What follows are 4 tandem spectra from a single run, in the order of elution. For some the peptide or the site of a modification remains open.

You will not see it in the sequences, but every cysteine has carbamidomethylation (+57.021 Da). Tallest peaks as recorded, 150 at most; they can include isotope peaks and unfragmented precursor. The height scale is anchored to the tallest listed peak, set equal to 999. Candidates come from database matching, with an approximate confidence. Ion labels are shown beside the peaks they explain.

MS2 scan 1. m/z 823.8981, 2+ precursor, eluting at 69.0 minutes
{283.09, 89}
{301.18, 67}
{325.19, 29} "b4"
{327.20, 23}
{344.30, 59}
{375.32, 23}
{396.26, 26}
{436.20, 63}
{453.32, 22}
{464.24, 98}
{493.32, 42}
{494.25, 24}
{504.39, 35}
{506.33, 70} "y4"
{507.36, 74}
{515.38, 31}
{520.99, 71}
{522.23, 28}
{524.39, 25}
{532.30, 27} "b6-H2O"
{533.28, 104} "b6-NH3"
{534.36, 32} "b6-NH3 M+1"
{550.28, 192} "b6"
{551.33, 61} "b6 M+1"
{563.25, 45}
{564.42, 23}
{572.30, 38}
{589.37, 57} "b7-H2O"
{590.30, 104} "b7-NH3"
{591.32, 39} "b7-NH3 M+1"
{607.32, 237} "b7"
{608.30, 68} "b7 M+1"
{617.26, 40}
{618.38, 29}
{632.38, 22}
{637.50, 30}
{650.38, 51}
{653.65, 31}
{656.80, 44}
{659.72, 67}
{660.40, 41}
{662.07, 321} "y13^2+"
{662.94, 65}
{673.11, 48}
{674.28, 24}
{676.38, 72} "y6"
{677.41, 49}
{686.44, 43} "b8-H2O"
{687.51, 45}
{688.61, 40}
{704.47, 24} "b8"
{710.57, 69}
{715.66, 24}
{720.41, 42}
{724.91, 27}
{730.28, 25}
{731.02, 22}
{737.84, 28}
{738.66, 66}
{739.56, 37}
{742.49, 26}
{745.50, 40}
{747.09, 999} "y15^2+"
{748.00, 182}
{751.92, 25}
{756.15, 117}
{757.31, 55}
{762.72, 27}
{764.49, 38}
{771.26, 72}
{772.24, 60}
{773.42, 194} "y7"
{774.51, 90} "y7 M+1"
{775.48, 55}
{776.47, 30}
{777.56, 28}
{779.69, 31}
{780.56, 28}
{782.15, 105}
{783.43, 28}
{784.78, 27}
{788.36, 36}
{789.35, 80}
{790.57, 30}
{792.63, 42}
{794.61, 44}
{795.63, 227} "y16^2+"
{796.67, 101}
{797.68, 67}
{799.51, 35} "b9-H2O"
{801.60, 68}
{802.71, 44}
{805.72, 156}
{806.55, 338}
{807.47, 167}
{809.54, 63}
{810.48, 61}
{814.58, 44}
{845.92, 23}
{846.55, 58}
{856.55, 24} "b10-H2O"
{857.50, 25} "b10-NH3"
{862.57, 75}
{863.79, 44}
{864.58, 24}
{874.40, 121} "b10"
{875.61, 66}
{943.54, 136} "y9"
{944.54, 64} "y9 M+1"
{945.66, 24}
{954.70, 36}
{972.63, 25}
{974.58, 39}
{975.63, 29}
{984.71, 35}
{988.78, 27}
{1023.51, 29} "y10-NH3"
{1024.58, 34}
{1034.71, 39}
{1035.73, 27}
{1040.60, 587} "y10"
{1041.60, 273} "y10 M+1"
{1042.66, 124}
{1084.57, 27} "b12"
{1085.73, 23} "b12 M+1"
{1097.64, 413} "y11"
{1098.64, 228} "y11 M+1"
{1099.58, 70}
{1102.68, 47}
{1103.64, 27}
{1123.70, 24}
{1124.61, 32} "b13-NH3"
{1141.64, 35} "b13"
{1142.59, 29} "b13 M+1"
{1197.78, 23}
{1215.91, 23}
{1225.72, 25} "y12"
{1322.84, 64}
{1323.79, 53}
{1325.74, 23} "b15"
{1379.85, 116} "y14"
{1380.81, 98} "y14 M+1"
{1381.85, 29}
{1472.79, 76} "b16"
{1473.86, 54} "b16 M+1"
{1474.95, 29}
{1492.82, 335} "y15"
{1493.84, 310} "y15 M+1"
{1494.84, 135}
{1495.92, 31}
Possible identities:
1. GPP(ox)GPQGPP(ox)GPP(ox)GPSFR (likely)

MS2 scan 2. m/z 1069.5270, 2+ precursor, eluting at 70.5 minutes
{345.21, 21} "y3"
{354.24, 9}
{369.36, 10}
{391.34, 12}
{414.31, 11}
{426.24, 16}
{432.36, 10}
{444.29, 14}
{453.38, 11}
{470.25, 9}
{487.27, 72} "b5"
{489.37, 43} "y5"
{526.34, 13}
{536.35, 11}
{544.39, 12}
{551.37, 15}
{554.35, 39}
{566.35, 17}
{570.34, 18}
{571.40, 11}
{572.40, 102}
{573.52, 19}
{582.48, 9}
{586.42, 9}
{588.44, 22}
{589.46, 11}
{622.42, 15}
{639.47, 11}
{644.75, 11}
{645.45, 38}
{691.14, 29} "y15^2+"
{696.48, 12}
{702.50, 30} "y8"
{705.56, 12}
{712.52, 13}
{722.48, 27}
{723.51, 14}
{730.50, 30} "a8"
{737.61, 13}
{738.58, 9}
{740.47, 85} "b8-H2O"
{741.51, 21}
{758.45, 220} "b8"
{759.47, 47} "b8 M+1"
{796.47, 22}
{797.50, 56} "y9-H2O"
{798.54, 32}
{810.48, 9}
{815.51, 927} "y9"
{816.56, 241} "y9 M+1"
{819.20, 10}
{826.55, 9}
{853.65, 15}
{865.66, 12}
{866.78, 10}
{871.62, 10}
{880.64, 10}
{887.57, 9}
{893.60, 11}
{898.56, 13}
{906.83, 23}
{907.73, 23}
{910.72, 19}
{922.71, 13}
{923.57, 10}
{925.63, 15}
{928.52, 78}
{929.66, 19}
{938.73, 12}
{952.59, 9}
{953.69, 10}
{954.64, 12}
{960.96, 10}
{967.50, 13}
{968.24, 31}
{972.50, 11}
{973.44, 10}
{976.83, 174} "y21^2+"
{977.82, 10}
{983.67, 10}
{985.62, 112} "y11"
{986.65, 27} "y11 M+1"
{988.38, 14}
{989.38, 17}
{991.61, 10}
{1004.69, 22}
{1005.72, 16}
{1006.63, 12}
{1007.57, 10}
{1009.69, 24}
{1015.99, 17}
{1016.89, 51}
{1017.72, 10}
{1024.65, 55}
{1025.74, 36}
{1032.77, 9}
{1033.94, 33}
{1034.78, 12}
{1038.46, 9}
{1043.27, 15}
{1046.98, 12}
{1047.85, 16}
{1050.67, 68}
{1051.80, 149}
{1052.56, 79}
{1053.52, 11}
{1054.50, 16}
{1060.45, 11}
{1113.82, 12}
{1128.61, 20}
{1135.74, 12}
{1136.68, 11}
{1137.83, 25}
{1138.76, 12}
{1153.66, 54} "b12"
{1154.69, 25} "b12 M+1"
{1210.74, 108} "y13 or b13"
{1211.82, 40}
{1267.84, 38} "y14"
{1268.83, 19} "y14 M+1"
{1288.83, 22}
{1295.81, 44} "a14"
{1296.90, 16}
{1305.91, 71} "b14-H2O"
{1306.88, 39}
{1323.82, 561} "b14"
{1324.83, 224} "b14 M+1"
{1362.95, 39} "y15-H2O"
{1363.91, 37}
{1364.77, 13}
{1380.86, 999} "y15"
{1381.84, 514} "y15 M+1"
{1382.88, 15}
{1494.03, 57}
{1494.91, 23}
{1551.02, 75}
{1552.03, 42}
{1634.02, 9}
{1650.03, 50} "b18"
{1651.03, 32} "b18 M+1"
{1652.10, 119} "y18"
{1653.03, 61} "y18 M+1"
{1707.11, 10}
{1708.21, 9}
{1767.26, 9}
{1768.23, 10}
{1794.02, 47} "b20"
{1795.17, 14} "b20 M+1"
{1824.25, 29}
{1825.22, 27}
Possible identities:
1. GEKGDTGLP(ox)GPQGIP(ox)GGVGSP(ox)GR (likely)

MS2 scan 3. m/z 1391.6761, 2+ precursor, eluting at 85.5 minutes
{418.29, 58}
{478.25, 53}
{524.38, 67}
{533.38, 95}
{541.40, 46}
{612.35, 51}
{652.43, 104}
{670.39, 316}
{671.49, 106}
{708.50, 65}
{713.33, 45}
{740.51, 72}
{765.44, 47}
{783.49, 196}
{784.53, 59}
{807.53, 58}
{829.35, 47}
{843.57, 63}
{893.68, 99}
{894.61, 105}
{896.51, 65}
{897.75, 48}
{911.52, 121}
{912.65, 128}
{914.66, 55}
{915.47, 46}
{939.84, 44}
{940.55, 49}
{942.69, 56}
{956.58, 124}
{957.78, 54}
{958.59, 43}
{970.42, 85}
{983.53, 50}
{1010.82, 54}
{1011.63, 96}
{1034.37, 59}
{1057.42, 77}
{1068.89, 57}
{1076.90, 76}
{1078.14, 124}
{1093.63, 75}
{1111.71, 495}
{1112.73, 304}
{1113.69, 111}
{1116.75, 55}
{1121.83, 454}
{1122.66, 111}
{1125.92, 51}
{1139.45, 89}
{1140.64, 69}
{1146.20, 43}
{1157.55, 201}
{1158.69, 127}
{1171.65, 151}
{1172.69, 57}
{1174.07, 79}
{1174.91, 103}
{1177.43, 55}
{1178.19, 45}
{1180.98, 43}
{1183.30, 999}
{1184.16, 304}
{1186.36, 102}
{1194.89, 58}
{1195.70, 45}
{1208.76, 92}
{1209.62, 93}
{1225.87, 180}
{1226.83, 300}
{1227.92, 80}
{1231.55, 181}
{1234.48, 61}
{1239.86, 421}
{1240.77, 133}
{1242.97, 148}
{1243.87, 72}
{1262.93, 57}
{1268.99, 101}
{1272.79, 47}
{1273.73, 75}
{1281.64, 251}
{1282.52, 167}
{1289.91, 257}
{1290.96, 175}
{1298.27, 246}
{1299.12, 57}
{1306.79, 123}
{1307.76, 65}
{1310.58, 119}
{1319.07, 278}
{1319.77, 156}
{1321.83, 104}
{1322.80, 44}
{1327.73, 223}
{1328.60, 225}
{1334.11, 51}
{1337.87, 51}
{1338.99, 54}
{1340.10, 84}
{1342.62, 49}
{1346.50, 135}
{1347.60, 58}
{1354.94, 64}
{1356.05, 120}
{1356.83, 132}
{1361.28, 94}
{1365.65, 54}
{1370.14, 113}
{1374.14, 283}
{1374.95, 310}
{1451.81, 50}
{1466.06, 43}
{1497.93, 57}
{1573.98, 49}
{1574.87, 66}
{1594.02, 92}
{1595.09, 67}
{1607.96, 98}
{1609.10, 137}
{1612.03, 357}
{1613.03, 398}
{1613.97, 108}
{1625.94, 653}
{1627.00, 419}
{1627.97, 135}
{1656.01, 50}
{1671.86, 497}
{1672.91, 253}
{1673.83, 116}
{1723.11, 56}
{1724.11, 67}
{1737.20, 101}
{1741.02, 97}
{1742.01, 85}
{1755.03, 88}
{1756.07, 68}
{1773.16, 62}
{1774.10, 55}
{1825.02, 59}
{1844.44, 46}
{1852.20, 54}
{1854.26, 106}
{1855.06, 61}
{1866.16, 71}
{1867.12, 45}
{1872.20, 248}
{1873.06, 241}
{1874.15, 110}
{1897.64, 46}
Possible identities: no confident match

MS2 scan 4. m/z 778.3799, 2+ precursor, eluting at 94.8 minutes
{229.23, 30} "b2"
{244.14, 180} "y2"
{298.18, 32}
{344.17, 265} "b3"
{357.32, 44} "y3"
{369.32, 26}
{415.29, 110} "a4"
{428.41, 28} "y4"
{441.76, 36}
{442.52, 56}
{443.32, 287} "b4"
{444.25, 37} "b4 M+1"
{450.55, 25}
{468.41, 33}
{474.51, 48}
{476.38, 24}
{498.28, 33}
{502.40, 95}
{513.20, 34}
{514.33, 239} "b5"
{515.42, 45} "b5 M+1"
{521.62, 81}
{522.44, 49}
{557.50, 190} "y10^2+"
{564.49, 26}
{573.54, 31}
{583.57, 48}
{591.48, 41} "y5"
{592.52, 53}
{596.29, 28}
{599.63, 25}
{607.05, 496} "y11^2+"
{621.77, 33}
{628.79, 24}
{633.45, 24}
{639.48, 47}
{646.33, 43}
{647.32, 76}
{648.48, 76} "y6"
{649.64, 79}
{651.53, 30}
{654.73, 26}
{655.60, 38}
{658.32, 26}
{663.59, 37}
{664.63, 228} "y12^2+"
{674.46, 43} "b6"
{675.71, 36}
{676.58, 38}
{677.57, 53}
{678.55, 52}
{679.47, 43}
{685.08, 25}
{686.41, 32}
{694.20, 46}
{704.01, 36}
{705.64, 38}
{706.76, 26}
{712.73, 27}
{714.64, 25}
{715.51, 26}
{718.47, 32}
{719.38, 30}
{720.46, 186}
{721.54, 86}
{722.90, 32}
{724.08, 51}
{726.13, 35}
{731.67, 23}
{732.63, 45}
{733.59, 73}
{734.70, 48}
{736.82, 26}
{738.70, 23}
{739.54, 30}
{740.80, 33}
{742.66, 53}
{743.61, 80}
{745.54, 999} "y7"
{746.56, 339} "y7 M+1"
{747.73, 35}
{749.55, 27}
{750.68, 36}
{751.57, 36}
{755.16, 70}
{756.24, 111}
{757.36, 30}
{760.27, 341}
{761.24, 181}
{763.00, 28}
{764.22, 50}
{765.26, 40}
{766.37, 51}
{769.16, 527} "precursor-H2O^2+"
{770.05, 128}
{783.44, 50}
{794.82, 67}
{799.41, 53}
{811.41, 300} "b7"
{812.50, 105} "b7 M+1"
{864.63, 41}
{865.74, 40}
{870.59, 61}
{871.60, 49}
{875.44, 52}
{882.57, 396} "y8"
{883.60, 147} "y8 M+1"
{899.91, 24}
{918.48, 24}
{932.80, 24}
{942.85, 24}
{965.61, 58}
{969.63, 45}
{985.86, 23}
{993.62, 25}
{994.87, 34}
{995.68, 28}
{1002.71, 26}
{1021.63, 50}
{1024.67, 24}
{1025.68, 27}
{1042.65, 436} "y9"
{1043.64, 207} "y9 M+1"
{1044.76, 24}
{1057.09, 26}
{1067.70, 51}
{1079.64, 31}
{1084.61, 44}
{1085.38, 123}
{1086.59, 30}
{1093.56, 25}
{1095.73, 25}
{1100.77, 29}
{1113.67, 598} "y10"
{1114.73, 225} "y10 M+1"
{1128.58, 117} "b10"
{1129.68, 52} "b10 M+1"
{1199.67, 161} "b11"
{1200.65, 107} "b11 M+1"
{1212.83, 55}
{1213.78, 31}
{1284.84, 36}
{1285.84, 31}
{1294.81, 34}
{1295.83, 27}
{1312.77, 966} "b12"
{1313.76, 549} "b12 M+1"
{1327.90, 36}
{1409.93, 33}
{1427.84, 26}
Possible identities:
1. (fo)-SIDVACHPGYALPK (likely)
2. S(fo)IDVACHPGYALPK (long shot)
Source protein: Complement factor H (CFH, P08603)

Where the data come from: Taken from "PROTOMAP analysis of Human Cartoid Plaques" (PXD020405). The sample originates from Homo sapiens. Experimental condition: material: carotid atherosclerotic plaque tissue; clinical group: carotid atherosclerosis; method: SDS-PAGE in-gel tryptic digest, label-free LC-MS/MS; fraction: gel band 1. The enzyme used for digestion was trypsin. Dissociation method: CID. MS2 resolution: low (0.5 m/z tolerance).